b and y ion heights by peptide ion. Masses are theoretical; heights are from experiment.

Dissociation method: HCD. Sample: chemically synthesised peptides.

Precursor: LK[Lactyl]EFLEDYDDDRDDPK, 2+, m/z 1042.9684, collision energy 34
147.11 161 y1
244.17 1000 y2
314.21 565 b2
443.25 385 b3
590.32 103 b4
630.32 135 y5
745.35 172 y6
860.37 141 y7
975.40 54 y8
1138.46 153 y9
1253.49 255 y10
1382.53 148 y11
1495.62 110 y12
1642.69 113 y13
1771.73 55 y14
1841.77 279 b14

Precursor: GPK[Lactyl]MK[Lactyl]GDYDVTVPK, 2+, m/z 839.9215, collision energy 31
147.11 238 y1
244.17 1000 y2
343.23 62 y3
355.20 812 b3
444.28 55 y4
486.24 130 b4
543.35 53 y5
597.31 13 y10++
618.28 17 b10++
658.38 28 y6
686.35 108 b5
718.34 12 b12++
743.38 19 b6
811.41 41 y13++
821.44 14 y7
858.40 25 b7
936.47 35 y8
993.49 93 y9
1021.47 23 b8
1136.49 31 b9
1193.60 83 y10
1235.56 8 b10
1324.65 16 y11
1336.61 52 b11
1435.68 4 b12
1524.76 6 y12

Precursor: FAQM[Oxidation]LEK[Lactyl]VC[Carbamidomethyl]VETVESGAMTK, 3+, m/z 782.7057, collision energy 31
147.11 542 y1
248.16 406 y2
347.17 388 b3
362.17 22 y7++
379.20 294 y3
411.70 37 y8++
462.23 20 y9++
468.73 161 b7++
494.21 353 b4
507.26 242 y5
518.26 17 b8++
576.28 125 y11++
594.29 552 y6
607.29 296 b5
647.81 53 b10++
723.33 822 y7
736.33 707 b6
762.86 21 b12++
822.40 431 y8
923.45 485 y9
936.45 314 b7
1035.52 574 b8
1052.49 1000 y10
1100.02 560 y19++
1151.56 212 y11

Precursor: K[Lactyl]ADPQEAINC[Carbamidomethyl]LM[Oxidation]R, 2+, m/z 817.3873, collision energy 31
175.12 459 y1
272.16 360 b2
322.15 85 y2
371.17 17 b6++
387.19 1000 b3
411.70 32 y6++
435.24 67 y3
463.23 36 b8++
484.24 23 b4
511.74 35 y8++
575.77 5 y9++
612.30 102 b5
681.81 19 y11++
741.34 79 b6
812.38 59 b7
925.46 40 b8
1199.54 23 b10
1362.61 10 y11

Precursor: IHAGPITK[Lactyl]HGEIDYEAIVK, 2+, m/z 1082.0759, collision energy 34
147.11 301 y1
246.18 381 y2
251.15 1000 b2
322.19 476 b3
359.27 135 y3
379.21 140 b4
430.30 240 y4
476.26 61 b5
559.34 56 y5
589.35 113 b6
607.32 150 b11++
637.32 70 y11++
663.86 147 b12++
690.39 52 b7
721.38 293 b13++
722.41 138 y6
787.91 66 y13++
802.91 179 b14++
867.43 549 b15++
890.51 172 b8
902.95 462 b16++
921.49 119 y16++
957.00 106 y17++
1025.53 68 y18++
1027.57 90 b9
1136.58 125 y10
1213.63 94 b11
1273.64 252 y11
1441.74 116 b13
1473.76 98 y12
1574.81 83 y13
1733.85 108 b15
1804.89 115 b16
1841.96 63 y16

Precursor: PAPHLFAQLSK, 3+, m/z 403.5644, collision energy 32
147.11 461 y1
169.10 521 b2
202.11 393 b4++
234.14 1000 y2
238.15 14 y4++
258.65 244 b5++
266.15 39 b3
332.18 319 b6++
347.23 352 y3
367.70 57 b7++
431.73 207 b8++
472.27 390 y8++
475.29 182 y4
516.29 220 b5
520.80 272 y9++
531.79 8 b10++
546.32 814 y5
556.32 272 y10++
663.36 103 b6
734.40 92 b7
806.48 354 y7
862.46 94 b8
943.54 79 y8

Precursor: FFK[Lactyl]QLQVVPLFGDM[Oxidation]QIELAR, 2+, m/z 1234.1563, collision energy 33
175.12 301 y1
246.16 71 y2
295.14 151 b2
359.24 163 y3
488.28 131 y4
495.26 610 b3
623.32 216 b4
736.40 232 b5
864.46 85 b6
876.46 164 y7
963.53 151 b7
1048.51 136 y9
1195.58 93 y10
1405.71 1000 y12
1504.78 260 y13
1603.85 136 y14
1731.91 72 y15